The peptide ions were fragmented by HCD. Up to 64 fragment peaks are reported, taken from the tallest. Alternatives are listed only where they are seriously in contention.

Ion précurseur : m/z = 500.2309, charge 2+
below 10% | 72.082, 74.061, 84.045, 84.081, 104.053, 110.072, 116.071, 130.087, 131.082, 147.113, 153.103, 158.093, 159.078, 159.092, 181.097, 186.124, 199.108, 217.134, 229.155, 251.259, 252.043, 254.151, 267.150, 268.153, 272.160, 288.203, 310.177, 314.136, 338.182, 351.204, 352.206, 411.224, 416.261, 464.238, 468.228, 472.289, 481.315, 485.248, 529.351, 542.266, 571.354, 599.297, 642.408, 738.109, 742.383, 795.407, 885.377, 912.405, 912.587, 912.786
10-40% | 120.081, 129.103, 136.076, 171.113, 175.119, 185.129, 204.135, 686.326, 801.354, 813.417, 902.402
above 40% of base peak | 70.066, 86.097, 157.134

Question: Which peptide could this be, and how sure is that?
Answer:
1. PTDSNFYR - very strong

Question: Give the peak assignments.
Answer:
m/z 70.066: P immonium
m/z 74.061: T immonium
m/z 120.081: F immonium
m/z 136.076: Y immonium
m/z 158.093: y_1-NH3
m/z 171.113: a_2
m/z 175.119: y_1
m/z 181.097: b_2-H2O
m/z 199.108: b_2
m/z 314.136: b_3
m/z 338.182: y_2
m/z 468.228: y_3-NH3
m/z 485.248: y_3
m/z 599.297: y_4
m/z 686.326: y_5
m/z 801.354: y_6
m/z 885.377: y_7-NH3
m/z 902.402: y_7

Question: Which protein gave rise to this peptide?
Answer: Epidermal growth factor receptor (EGFR, P00533), residues 992 to 999.

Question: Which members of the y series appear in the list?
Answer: y1, y2, y3, y4, y5, y6 and y7.

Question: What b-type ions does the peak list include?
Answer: b2 and b3.

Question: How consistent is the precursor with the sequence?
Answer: The theoretical value, m/z 500.2302, yields a relative error of +1.5 ppm.